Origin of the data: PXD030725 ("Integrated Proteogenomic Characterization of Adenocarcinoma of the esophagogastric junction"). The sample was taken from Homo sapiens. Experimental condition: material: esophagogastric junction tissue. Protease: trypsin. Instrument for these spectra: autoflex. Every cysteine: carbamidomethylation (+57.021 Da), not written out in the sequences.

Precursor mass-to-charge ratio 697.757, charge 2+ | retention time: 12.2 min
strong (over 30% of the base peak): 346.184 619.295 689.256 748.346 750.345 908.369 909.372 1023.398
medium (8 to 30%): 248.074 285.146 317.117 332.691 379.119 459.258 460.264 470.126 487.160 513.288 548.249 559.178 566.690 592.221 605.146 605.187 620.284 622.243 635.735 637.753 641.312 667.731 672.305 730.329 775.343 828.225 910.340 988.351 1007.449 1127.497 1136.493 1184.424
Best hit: [Delta:H(2)C(2)]-QGCDCECLGGGR
Certainty: very likely, 85%
Could also be: none
Modified residues: an acetaldehyde adduct on the N-terminus
Explained intensity: 46%
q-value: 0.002
Protein match: 14 kDa phosphohistidine phosphatase (PHPT1, Q9NRX4)
Protein positions: 67-78
Species: Homo sapiens
Neutral mass: 1393.499 Da
Stretches of unproven order: Q1-G2, G9-R12
Identified fragments:
y4	346.184
y5	459.258
b4-NH3	470.126
b4	487.160
y10^2	592.221
y6	619.295
precursor-NH3^2	689.256
y7-H2O	730.329
y7	748.346
y8	908.369
y9	1023.398